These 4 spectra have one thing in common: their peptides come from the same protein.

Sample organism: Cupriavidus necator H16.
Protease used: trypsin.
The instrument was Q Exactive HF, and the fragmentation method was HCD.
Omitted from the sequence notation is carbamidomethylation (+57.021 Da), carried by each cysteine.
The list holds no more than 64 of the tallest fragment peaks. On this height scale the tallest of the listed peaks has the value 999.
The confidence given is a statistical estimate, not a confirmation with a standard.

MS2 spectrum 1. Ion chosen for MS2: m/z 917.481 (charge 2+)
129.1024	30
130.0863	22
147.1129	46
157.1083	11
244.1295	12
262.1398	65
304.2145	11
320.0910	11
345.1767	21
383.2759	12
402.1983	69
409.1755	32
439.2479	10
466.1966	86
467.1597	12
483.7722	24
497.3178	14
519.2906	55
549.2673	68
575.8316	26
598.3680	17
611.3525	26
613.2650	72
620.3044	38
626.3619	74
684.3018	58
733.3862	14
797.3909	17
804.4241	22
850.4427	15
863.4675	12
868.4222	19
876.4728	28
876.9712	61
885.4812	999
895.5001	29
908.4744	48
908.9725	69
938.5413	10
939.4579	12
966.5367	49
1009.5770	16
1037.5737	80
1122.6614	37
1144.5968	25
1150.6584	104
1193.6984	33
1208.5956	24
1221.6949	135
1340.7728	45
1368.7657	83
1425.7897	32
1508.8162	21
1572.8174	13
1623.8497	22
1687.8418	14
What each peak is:
129.1024,y(1)-H2O
130.0863,y(1)-NH3
147.1129,y(1)
244.1295,y(2)-H2O
262.1398,y(2)
320.0910,internal GM(ox)D
345.1767,y(3)-CH4SO
383.2759,b(3)
402.1983,y(4)-CH4SO
409.1755,y(3)
439.2479,b(8)-H2O^2+
466.1966,y(4)
467.1597,internal FGM(ox)D
483.7722,b(9)^2+
497.3178,b(4)
519.2906,b(10)^2+
549.2673,y(5)-CH4SO
575.8316,b(11)^2+
598.3680,a(5)
611.3525,b(12)^2+
613.2650,y(5)
620.3044,y(6)-CH4SO
626.3619,b(5)
684.3018,y(6)
733.3862,y(7)-CH4SO
797.3909,y(7)
804.4241,y(8)-CH4SO
868.4222,y(8)
885.4812,parent-CH4SO^2+
895.5001,b(8)
908.4744,parent-H2O^2+
908.9725,parent-NH3^2+
938.5413,a(9)
939.4579,y(9)
966.5367,b(9)
1009.5770,a(10)
1037.5737,b(10)
1122.6614,a(11)
1144.5968,y(12)-CH4SO
1150.6584,b(11)
1193.6984,a(12)
1208.5956,y(12)
1221.6949,b(12)
1340.7728,a(13)
1368.7657,b(13)
1425.7897,b(14)
1508.8162,b(15)-CH4SO
1572.8174,b(15)
1623.8497,b(16)-CH4SO
1687.8418,b(16)
Peptide: RIINEPTAAALAFGM(ox)DK
How sure: 99%

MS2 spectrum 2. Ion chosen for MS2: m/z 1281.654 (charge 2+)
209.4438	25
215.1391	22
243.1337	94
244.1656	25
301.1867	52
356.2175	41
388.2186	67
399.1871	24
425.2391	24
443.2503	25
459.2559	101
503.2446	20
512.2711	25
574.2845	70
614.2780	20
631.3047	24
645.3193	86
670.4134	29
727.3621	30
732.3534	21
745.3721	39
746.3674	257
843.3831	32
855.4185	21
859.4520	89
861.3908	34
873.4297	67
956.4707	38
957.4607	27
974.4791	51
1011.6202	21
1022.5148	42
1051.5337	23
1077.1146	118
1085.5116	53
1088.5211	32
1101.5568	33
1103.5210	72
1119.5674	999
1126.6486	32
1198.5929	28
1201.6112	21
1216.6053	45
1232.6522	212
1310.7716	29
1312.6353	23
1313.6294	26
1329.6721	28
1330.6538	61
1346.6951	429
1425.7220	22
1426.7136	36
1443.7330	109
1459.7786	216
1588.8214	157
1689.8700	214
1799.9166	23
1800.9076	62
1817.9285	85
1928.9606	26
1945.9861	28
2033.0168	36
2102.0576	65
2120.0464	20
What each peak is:
215.1391,a(2)
243.1337,b(2)
244.1656,y(2)
301.1867,y(3)
356.2175,b(3)
388.2186,y(4)
425.2391,b(4)-H2O
443.2503,b(4)
459.2559,y(5)
512.2711,b(5)-H2O
574.2845,y(6)
645.3193,y(7)
727.3621,b(7)-H2O
745.3721,b(7)
746.3674,y(8)
855.4185,b(8)-H2O
859.4520,y(9)
873.4297,b(8)
956.4707,b(9)-H2O
957.4607,b(9)-NH3
974.4791,b(9)
1022.5148,y(10)
1085.5116,b(10)-H2O
1101.5568,y(11)-H2O
1103.5210,b(10)
1119.5674,y(11)
1198.5929,b(11)-H2O
1216.6053,b(11)
1232.6522,y(12)
1312.6353,b(12)-H2O
1313.6294,b(12)-NH3
1329.6721,y(13)-NH3
1330.6538,b(12)
1346.6951,y(13)
1425.7220,b(13)-H2O
1426.7136,b(13)-NH3
1443.7330,b(13)
1459.7786,y(14)
1588.8214,y(15)
1689.8700,y(16)
1799.9166,b(16)-NH3
1800.9076,y(17)-NH3
1817.9285,y(17)
1928.9606,y(18)-NH3
1945.9861,y(18)
2033.0168,y(19)
2120.0464,y(20)
Peptide: IELSSSQQTEINLPYITADASGPK
How sure: 99%

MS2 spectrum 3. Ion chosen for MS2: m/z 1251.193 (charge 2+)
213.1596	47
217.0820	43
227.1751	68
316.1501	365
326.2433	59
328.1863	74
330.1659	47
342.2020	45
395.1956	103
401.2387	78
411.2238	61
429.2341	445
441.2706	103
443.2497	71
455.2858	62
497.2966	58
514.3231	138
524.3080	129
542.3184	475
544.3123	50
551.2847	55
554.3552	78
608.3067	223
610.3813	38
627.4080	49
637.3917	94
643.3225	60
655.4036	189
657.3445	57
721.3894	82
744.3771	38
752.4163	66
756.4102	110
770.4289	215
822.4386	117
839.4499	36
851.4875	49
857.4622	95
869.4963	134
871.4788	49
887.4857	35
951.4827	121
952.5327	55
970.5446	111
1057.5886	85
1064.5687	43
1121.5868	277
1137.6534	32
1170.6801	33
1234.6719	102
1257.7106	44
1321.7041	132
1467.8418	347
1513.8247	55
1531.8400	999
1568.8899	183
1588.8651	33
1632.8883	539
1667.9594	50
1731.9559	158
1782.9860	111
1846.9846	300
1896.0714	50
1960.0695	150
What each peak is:
213.1596,internal VL
217.0820,b(2)
227.1751,internal LL
316.1501,b(3)
326.2433,internal VLL
328.1863,internal DVL
342.2020,internal LLD
395.1956,y(3)
401.2387,a(4)
411.2238,b(4)-H2O
429.2341,b(4)
441.2706,internal DVLL
455.2858,internal LLLD
514.3231,a(5)
524.3080,b(5)-H2O
542.3184,b(5)
544.3123,y(6)-CH4SO
551.2847,y(5)
608.3067,y(6)
627.4080,a(6)
637.3917,b(6)-H2O
655.4036,b(6)
721.3894,y(7)
752.4163,b(7)-H2O
770.4289,b(7)
822.4386,y(8)
851.4875,b(8)-H2O
869.4963,b(8)
887.4857,y(9)-CH4SO
951.4827,y(9)
952.5327,b(9)-H2O
970.5446,b(9)
1057.5886,y(11)-CH4SO
1064.5687,y(10)
1121.5868,y(11)
1170.6801,y(12)-CH4SO
1234.6719,y(12)
1257.7106,y(13)-CH4SO
1321.7041,y(13)
1467.8418,y(15)-CH4SO
1513.8247,y(15)-H2O
1531.8400,y(15)
1568.8899,y(16)-CH4SO
1632.8883,y(16)
1667.9594,y(17)-CH4SO
1731.9559,y(17)
1782.9860,y(18)-CH4SO
1846.9846,y(18)
1896.0714,y(19)-CH4SO
1960.0695,y(19)
Peptide: TDVLLLDVTPLSLGIETLGGVM(ox)TK
How sure: 99%

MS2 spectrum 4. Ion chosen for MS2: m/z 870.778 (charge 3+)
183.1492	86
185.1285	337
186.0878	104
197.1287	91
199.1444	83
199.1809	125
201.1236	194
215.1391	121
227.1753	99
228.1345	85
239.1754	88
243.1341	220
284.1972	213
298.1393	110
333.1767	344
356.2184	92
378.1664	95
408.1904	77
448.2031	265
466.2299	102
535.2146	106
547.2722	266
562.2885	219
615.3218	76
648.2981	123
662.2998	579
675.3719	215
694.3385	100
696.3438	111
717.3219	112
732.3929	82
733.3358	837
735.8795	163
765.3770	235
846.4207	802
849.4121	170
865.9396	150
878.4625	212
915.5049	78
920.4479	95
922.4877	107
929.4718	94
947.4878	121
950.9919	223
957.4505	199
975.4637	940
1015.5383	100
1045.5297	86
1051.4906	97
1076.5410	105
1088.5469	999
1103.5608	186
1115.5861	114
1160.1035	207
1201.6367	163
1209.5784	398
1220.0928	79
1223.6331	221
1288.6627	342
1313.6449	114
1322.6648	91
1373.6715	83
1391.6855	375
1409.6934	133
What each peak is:
185.1285,b(2)
199.1809,internal II-CO
201.1236,internal IS
215.1391,internal IE-CO
227.1753,internal II
228.1345,internal LGG
243.1341,internal IE
284.1972,b(3)
333.1767,y(3)
356.2184,internal IIE
378.1664,internal VYD
448.2031,y(4)
547.2722,y(5)
562.2885,b(5)
662.2998,y(6)
675.3719,b(6)
732.3929,b(7)
733.3358,y(7)
929.4718,b(10)-H2O
947.4878,b(10)
957.4505,y(9)-H2O
975.4637,y(9)
1076.5410,b(11)-H2O
1088.5469,y(10)
1201.6367,y(11)
1209.5784,b(12)
1288.6627,y(12)
1322.6648,b(13)
1391.6855,b(14)-H2O
1409.6934,b(14)
Peptide: IAVYDLGGGTFDISIIEIADVDGEK
How sure: 99%

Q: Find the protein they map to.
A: Chaperone protein DnaK (dnaK, Q0K757).

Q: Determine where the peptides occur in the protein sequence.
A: RIINEPTAAALAFGMDK (167-183), IAVYDLGGGTFDISIIEIADVDGEK (191-215), IELSSSQQTEINLPYITADASGPK (272-295), TDVLLLDVTPLSLGIETLGGVMTK (388-411).

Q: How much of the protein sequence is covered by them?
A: Covered residues: 90/650 (14%).